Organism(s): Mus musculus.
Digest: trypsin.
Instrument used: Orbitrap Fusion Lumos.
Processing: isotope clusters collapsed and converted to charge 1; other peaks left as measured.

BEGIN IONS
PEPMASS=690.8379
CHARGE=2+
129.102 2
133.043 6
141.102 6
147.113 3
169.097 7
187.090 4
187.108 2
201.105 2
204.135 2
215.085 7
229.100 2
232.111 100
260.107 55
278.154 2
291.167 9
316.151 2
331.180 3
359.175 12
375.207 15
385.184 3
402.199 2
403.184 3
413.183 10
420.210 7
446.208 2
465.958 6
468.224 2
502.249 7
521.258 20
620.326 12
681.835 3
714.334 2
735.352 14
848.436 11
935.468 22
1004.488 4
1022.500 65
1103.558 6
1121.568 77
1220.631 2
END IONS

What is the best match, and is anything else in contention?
{"C[+57.0215]VVSSLDVTESGK": "secure, 99%"}

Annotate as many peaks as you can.
232.111  a2
1121.568  y11
1022.500  y10
260.107  b2
935.468  y9
521.258  y5
735.352  y7
620.326  y6
359.175  b3
848.436  y8
291.167  y3
420.210  y4
1103.558  y11-H2O
133.043  a1
1004.488  y10-H2O
403.184  y4-NH3
331.180  a3
147.113  y1
681.835  p-H2O^2
1220.631  y12
129.102  y1-H2O
402.199  y4-H2O
446.208  b4
187.108  y2-NH3
316.151  int SLD
204.135  y2